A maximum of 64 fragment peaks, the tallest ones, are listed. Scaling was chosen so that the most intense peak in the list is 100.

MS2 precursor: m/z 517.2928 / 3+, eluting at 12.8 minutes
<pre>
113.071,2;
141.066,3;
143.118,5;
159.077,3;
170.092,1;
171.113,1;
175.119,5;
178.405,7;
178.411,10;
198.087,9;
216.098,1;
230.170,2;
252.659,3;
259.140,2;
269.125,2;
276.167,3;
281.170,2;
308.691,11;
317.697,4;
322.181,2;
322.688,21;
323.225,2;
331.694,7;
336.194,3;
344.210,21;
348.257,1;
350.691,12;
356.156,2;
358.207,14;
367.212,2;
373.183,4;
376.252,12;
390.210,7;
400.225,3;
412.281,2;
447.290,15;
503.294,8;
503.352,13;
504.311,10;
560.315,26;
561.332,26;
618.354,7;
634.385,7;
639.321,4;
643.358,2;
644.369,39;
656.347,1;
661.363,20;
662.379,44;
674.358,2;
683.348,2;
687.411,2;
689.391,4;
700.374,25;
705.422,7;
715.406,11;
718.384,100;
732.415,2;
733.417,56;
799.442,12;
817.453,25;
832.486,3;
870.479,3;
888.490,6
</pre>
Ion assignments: 175.119 = y1, 276.167 = y2, 390.210 = y3, 503.294 = y4, 560.315 = y5, 661.363 = y6, 718.384 = y7, 817.453 = y8, 888.490 = y9, 376.252 = b1, 447.290 = b2, 504.311 = b3, 561.332 = b4, 662.379 = b5, 733.417 = b6, 832.486 = b7, 259.140 = y2-NH3, 373.183 = y3-NH3, 643.358 = y6-H2O, 322.181 = y6-H2O^2, 700.374 = y7-H2O, 350.691 = y7-H2O^2, 799.442 = y8-H2O, 400.225 = y8-H2O^2, 870.479 = y9-H2O, 644.369 = b5-H2O, 715.406 = b6-H2O, 348.257 = a1, 634.385 = a5, 705.422 = a6, 141.066 = internal-GT-H2O, 143.118 = internal-AV-CO, 159.077 = internal-GT, 171.113 = internal-AV, 198.087 = internal-NT-H2O, 216.098 = internal-NT
Proposed peptides:
1. [TMTpro]-AAGGTAVGTGLNTR, 99%
Formula: C58[13C]7H113N19[15N]2O22; Monoisotopic mass: 1548.8545 Da; Precursor mass error: +1.4 ppm; Matched intensity: 77%; Bond coverage: 13 of 13; Source protein: Fumarate hydratase, mitochondrial (FH, P07954); Protein positions: 273-286; Termini: one end was not made by the enzyme

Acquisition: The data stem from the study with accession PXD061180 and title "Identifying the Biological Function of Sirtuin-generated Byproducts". The analysed material came from Homo sapiens. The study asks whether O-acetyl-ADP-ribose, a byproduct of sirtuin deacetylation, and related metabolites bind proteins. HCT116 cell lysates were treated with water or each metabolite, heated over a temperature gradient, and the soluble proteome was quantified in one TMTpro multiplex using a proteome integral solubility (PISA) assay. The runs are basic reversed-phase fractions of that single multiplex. Recorded for this sample: strain: HCT116; material: cell lysate; extract: soluble fraction after 48-58 °C heat gradient; multiplexed treatments: water control, O-acetyl-ADP-ribose, ADP-ribose, nicotinamide, NAD, AMP (1 mM each). Proteins were digested with trypsin. Note that the data were acquired on Orbitrap Fusion Lumos with HCD fragmentation.